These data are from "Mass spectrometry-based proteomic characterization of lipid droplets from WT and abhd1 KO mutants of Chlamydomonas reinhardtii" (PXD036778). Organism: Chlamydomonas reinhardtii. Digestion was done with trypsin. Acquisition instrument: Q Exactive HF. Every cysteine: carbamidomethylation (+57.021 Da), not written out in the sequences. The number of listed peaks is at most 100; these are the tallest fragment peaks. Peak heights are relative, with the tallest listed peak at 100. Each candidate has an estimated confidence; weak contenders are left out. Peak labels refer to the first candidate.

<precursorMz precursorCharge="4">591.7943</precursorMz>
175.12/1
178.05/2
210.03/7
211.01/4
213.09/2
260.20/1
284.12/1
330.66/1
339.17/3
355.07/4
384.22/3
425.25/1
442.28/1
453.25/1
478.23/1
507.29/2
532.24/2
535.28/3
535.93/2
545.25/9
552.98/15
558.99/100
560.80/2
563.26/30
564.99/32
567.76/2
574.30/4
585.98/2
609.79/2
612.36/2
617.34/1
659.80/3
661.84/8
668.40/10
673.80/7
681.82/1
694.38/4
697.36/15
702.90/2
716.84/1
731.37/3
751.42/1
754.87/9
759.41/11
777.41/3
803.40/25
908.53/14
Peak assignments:
y2 +LK: 260.20
y11^2: 661.84
y12^2 +A: 697.36
y13^2 +D: 754.87
y14^2 +P: 803.40
y14^3: 535.93
b6: 563.26
b7^2 +P: 330.66
b6-H2O: 545.25
internal PDA: 284.12
internal PPSG: 339.17
Candidate peptides:
1) HSPPSGPVPDAPDAERVEEHLK	90%
Modified residues: none | Calculated monoisotopic mass: 2363.1506 Da | Precursor error: -1.1 ppm | Protein: Terpene cyclase/mutase family member (CHLRE_01g011100v5, A0A2K3E5J2) | Protein positions: 77-98 | Protein's organism: Chlamydomonas reinhardtii | Order not shown by the fragments: H1-G6, P12-H20, L21-K22